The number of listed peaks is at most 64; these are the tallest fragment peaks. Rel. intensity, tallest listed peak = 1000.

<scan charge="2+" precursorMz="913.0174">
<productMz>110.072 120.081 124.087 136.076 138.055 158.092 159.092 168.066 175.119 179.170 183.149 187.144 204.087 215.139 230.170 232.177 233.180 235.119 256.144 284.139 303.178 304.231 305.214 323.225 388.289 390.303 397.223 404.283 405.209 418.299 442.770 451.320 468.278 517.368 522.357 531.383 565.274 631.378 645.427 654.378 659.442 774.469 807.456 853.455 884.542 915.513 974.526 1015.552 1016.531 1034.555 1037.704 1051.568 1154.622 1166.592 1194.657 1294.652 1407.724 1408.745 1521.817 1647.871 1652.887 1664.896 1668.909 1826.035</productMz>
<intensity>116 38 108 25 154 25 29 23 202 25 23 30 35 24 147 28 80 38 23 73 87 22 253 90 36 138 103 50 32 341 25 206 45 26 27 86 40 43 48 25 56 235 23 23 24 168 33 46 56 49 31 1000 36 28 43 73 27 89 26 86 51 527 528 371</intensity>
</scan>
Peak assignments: y1 +R at 175.119 | y3 +TE at 405.209 | y5 +LL at 631.378 | y8 +HPW at 1051.568 | y9 +D at 1166.592 | y10 +Q at 1294.652 | b1 +(+304.21)-L at 418.299 | b2 +I at 531.383 | b3 +Q at 659.442 | b4 +D at 774.469 | b7 +HPW at 1194.657 | b8^2 +L at 654.378 | y1-NH3 at 158.092 | a1 at 390.303 | PWL internal at 397.223 | imm. H at 110.072 | imm. W at 159.092 | whole tag at 305.214
Hits:
1) (+304.21)-LIQDHPWLLTER | very strong, 99%
PTMs: a TMTpro tag on the N-terminus; Chemical formula: C78[13C]7H134N20[15N]2O22; Theoretical neutral mass: 1824.0219 Da; Mass error: -0.9 ppm; Explained intensity: 43%; Backbone bonds with an ion: 8 of 11

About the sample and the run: The sample under study is from Python bivittatus. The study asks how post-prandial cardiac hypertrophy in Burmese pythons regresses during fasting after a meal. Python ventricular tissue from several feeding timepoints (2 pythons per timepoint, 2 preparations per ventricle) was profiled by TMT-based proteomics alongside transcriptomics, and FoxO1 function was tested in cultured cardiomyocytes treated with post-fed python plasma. Sample details: material: heart ventricle tissue; mixed: pooled feeding timepoints (TMT multiplex). The enzyme used for digestion was trypsin. The instrument was Q Exactive HF-X. Note that fragments of known charge are reported as if singly charged.